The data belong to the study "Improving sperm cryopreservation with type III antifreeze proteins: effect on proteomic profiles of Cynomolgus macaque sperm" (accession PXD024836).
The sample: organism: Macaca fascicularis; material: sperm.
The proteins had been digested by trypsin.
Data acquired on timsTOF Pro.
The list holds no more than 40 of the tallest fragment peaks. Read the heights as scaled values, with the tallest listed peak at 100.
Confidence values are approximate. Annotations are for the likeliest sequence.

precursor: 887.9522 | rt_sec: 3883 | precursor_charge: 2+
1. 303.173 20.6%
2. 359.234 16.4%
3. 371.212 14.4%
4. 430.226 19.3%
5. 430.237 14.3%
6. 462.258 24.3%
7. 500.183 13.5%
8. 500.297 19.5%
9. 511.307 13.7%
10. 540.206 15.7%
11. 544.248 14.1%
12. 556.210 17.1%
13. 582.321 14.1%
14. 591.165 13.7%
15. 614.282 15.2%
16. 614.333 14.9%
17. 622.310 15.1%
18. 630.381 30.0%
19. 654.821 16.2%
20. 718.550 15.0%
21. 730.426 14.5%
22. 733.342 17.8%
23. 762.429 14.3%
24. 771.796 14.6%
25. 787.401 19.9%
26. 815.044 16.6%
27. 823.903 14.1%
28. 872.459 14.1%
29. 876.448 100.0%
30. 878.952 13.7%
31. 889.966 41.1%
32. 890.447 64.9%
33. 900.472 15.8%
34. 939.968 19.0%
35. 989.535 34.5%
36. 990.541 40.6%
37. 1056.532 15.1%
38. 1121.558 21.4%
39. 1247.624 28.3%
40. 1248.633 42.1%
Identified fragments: 359.234 is y3, 630.381 is y6, 876.448 is y8, 989.535 is y9, 1247.624 is y11, 430.226 is y8-NH3++, 878.952 is prec-H2O++, 990.541 is y9 iso1, 1248.633 is y11 iso1
Rank 1: LVSEVEELN[Deamidated]MSLAALR [uncertain, 55%]
Precursor neutral mass: 1773.890 Da